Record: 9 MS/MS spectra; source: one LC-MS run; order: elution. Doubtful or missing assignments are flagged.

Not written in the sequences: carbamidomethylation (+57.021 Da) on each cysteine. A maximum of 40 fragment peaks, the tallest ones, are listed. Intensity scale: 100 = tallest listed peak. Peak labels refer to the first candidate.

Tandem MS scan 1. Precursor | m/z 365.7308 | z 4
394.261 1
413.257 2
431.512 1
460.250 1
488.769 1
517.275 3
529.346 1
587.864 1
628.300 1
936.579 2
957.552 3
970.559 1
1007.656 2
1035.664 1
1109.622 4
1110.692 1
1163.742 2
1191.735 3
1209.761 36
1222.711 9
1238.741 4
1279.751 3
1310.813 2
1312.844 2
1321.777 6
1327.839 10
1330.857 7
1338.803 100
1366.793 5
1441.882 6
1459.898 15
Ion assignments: no assignments
Best hit: unidentified

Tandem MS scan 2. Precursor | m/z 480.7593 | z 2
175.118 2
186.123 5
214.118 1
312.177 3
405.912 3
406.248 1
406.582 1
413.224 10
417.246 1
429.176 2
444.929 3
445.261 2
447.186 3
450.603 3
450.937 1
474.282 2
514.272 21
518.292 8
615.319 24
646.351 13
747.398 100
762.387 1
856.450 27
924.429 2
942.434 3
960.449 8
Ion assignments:
ion	m/z
y1	175.12
y3	417.25
y4	518.29
y5	646.35
y6	747.40
b2	214.12
a2	186.12
Best hit: NVTQTLER
Match confidence: 0.95
Other candidates: none

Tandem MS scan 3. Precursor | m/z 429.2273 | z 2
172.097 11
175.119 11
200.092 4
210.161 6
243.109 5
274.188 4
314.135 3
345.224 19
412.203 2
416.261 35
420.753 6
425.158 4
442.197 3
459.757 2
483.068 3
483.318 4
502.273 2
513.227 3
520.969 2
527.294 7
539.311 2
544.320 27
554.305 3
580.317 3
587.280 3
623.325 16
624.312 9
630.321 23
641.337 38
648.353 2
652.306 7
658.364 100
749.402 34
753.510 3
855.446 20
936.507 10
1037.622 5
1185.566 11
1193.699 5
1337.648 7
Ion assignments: no assignments
Best hit: unknown

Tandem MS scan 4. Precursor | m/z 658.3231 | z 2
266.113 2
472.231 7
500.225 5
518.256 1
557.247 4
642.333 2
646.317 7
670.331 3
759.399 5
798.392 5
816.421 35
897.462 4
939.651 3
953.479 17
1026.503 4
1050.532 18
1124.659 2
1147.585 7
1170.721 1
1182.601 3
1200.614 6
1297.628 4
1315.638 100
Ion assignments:
ion	m/z
y4	518.26
y5	646.32
y6	759.40
b4	557.25
b5	670.33
b6	798.39
b8	1026.50
a5	642.33
precursor	1315.64
Best hit: QQWNLQLDDR
Match confidence: 0.90
Other candidates: none

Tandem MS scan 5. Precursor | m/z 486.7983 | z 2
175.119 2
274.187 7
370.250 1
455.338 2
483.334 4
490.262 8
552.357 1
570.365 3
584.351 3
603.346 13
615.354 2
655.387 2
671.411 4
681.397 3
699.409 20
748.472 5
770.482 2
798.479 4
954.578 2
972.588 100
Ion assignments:
ion	m/z
y1	175.12
y2	274.19
y4	490.26
y5	603.35
b3	370.25
b4	483.33
b5	570.37
b6	699.41
b7	798.48
b5-H2O	552.36
b6-H2O	681.40
a4	455.34
a6	671.41
a7	770.48
precursor	972.59
Best hit: QIKLSEVR
Match confidence: 0.80
Other candidates: none

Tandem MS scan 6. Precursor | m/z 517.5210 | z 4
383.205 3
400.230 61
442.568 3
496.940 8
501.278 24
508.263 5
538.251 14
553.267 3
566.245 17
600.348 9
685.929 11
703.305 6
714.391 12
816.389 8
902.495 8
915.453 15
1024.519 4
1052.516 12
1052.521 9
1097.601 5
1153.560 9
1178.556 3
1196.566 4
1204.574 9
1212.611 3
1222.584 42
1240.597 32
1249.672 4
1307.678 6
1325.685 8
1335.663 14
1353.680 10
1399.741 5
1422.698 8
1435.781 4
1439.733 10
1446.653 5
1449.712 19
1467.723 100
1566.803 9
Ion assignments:
ion	m/z
y5	501.28
y6	600.35
y7	714.39
b9	1052.52
b10	1153.56
b11	1240.60
b12	1353.68
b13	1467.72
b14	1566.80
b11-H2O	1222.58
b12-H2O	1335.66
b13-H2O	1449.71
a9	1024.52
a12	1325.69
a13	1439.73
Best hit: LSDEWRPAPTSINVPGATR
Match confidence: 0.90
Other candidates: none

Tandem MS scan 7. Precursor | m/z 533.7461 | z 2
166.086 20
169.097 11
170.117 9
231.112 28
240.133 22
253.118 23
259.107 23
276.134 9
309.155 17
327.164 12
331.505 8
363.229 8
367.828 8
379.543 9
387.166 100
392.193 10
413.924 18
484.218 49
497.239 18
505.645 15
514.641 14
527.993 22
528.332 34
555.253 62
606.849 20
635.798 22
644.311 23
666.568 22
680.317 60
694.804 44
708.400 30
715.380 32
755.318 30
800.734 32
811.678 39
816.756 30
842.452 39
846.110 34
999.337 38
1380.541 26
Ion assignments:
ion	m/z
y1	166.09
y2	253.12
y7	680.32
b2	259.11
b3	387.17
b4	484.22
b5	555.25
a2	231.11
int. PAA	240.13
int. PAAS	327.16
Best hit: [-17.0265]-QFQPAASTSF
Match confidence: 0.85
Other candidates: none

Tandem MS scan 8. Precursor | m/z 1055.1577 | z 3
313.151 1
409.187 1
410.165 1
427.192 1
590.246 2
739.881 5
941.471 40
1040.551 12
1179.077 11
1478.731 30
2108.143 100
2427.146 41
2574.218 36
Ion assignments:
ion	m/z
y9	941.47
y10	1040.55
y14	1478.73
y14^2+	739.88
y23	2427.15
y24	2574.22
b3	313.15
b4	427.19
b5	590.25
b4-H2O	409.19
b4-NH3	410.17
Best hit: NPTNYFAEVEQASFSPGHFVPGIEASPDR
Match confidence: 0.90
Other candidates: none

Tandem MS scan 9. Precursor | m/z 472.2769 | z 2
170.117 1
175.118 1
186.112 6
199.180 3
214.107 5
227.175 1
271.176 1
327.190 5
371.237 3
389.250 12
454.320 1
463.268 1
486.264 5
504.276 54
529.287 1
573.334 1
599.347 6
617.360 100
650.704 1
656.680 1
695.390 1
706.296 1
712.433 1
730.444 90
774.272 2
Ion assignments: no assignments
Best hit: no confident match

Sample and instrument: The biological source of the sample is Physcomitrium patens. The proteins underwent trypsin digestion. Acquisition was done on LTQ Orbitrap Velos.